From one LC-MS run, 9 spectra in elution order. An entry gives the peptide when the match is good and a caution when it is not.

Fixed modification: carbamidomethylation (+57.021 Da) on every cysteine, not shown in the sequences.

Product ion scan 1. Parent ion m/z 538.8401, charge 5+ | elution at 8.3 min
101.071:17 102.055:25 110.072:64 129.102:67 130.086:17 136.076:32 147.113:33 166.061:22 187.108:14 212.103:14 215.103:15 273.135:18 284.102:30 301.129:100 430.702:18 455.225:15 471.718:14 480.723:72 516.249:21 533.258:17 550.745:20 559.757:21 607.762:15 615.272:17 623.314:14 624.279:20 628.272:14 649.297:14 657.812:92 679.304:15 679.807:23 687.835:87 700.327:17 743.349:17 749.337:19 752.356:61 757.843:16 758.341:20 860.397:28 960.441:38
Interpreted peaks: 101.07: imm Q | 102.06: imm E | 110.07: imm H | 129.10: y1-H2O | 130.09: y1-NH3 | 147.11: y1 | 471.72: y8-H2O^2 | 480.72: y8^2 | 550.75: b9^2 | 559.76: y10^2 | 607.76: b10^2 | 615.27: y11-H2O^2 | 624.28: y11^2 | 679.30: y12-H2O^2 | 679.81: y12-H2O^2 M+1 | 749.34: y6 | 960.44: y8
Peptide: KDFHNENTNNTQESAPNTDDRDK, 90%

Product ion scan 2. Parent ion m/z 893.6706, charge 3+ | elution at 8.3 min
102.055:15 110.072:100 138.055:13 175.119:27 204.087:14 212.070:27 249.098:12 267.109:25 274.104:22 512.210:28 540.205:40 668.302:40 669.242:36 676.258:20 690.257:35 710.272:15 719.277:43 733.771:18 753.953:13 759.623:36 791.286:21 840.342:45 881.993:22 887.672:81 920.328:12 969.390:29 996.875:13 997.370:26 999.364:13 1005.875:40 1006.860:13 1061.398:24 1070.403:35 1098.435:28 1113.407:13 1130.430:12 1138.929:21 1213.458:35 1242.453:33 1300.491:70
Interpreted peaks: 102.06: imm E | 110.07: imm H | 175.12: y1 | 249.10: int EH-H2O | 267.11: int EH | 274.10: b3 | 512.21: a5 | 540.21: b5 | 668.30: y5 | 669.24: b6 | 690.26: b12^2 | 710.27: y12-H2O^2 | 719.28: y12^2 | 733.77: b13^2 | 791.29: b14^2 | 840.34: y7 | 887.67: prec-H2O^3 | 920.33: b16^2 | 969.39: y8 | 996.88: y17-H2O^2 | 997.37: y17-NH3^2 | 999.36: b9 | 1005.88: y17^2 | 1061.40: y18-H2O^2 | 1070.40: y18^2 | 1098.44: y9 | 1113.41: b10 | 1138.93: y19^2 | 1213.46: y10 | 1242.45: b11 | 1300.49: y11
Peptide: SGEEHESENNEHSDEEGDNYSER, 99%

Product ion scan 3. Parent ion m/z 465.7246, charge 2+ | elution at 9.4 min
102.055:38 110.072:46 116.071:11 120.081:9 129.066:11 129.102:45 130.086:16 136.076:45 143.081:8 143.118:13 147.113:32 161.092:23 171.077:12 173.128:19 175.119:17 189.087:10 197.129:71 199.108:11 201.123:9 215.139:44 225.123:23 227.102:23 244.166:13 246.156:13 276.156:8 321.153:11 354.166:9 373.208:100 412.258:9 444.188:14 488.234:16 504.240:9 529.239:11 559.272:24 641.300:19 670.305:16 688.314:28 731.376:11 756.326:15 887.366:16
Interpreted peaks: 102.06: a1 | 129.10: y1-H2O | 130.09: y1-NH3 | 147.11: y1 | 199.11: int PE-CO | 215.14: a2 | 225.12: b2-H2O | 227.10: int PE | 276.16: y2 | 354.17: b3-H2O | 373.21: y3 | 488.23: y4 | 559.27: y5 | 670.31: y6-H2O | 688.31: y6
Peptide: ELEADPEK, 99%

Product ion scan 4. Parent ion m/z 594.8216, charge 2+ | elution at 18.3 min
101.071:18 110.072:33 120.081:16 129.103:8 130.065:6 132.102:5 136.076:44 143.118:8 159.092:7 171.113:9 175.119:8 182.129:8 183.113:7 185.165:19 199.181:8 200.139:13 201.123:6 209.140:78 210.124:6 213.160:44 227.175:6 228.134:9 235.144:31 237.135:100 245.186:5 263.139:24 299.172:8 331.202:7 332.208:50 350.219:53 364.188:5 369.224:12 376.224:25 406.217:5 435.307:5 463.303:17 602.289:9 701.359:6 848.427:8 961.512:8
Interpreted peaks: 101.07: a1 | 120.08: imm F | 175.12: y1 | 200.14: a2 | 210.12: b2-H2O | 228.13: b2 | 602.29: y5 | 701.36: y6 | 848.43: y7 | 961.51: y8
Peptide: QVIFVSPENR, 90%

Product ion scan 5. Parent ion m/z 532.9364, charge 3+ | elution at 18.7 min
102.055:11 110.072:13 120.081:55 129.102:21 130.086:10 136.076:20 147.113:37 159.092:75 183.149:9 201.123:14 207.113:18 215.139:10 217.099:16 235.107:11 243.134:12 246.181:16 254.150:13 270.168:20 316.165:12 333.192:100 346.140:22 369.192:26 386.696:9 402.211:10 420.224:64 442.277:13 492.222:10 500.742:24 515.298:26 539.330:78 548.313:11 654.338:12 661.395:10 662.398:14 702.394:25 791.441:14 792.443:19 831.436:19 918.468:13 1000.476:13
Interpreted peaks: 110.07: imm H | 120.08: imm F | 386.70: y6^2 | 492.22: y8-NH3^2 | 500.74: y8^2 | 654.34: y11^2 | 1000.48: y8
Peptide: TSTPPLPMHFNAQR, 60%; something unlisted, 40%

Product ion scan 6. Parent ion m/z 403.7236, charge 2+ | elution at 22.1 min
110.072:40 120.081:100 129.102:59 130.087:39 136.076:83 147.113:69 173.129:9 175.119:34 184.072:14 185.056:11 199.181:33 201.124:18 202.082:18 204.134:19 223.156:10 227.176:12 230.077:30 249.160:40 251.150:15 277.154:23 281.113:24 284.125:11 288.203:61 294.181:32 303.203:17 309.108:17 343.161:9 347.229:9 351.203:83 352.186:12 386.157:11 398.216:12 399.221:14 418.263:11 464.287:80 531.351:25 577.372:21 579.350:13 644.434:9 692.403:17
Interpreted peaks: 120.08: imm F | 129.10: y1-H2O | 130.09: y1-NH3 | 147.11: y1 | 199.18: int IL-CO | 202.08: a2 | 227.18: int IL | 230.08: b2 | 277.15: y2-NH3 | 294.18: y2 | 343.16: b3 | 351.20: y3 | 399.22: int DILG | 464.29: y4 | 577.37: y5 | 692.40: y6
Peptide: NDILGFK, 99%

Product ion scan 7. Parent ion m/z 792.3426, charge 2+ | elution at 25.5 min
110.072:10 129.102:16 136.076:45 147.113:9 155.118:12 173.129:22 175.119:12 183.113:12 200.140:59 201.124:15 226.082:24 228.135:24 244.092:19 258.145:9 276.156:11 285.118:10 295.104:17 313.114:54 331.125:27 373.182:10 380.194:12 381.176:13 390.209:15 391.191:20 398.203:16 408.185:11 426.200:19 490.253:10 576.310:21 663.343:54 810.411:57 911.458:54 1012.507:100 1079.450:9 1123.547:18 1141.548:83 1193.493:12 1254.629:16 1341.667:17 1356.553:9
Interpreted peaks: 129.10: y1-H2O | 136.08: imm Y | 147.11: y1 | 200.14: a2 | 228.14: b2 | 258.15: y2-H2O | 276.16: y2 | 373.18: b3-H2O | 490.25: y4 | 1079.45: y8 | 1193.49: b9 | 1356.55: y10
Peptide: NLYNCDWQVDEK, 99%

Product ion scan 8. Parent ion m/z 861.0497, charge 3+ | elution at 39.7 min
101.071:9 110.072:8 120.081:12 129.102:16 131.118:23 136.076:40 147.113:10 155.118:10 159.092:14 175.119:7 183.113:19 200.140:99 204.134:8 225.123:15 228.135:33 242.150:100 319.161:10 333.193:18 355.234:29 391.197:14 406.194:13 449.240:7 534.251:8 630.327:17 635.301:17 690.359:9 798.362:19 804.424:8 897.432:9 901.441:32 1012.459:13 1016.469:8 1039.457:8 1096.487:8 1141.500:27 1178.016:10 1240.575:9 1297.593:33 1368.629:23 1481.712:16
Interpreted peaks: 101.07: imm Q | 129.10: y1-H2O | 136.08: imm Y | 147.11: y1 | 159.09: imm W | 200.14: a2 | 228.14: b2 | 333.19: y2 | 391.20: b3 | 630.33: y5 | 901.44: y8 | 1016.47: y9
Peptide: NLYNCDWQVDEKDPSSPAEWK, 90%

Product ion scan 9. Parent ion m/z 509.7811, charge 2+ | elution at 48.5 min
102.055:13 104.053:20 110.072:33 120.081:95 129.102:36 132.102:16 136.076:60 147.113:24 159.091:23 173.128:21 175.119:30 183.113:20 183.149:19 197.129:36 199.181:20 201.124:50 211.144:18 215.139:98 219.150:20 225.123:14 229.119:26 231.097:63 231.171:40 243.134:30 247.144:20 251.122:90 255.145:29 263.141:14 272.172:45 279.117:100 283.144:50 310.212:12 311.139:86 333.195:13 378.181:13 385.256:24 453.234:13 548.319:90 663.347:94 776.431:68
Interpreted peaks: 102.06: a1 | 136.08: imm Y | 175.12: y1 | 215.14: a2 | 225.12: b2-H2O | 243.13: b2 | 255.15: y2-NH3 | 272.17: y2 | 385.26: y3 | 453.23: b4-H2O | 548.32: y4 | 663.35: y5 | 776.43: y6
Peptide: ELLDYLPR, 99%

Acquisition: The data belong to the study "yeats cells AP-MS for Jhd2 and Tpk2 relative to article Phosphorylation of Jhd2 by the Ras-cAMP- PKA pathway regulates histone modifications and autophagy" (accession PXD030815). The sample originates from Saccharomyces cerevisiae. The study asks how glucose availability, via the Ras-cAMP-PKA pathway, regulates histone H3K4 trimethylation through phosphorylation of the demethylase Jhd2 by the PKA subunit Tpk2. Affinity purification-mass spectrometry of tagged Jhd2 and Tpk2 from yeast was used to find interacting proteins and to map Jhd2 phosphorylation sites (S321, S340). The sample: material: affinity-purified protein complexes from cell lysate; medium: YPD rich medium; time: grown to OD600 1.0; extract: anti-FLAG or IgG bead affinity purification, on-bead trypsin digest. Digestion protease: trypsin. Instrument used: Q Exactive HF. Fragmentation used: HCD.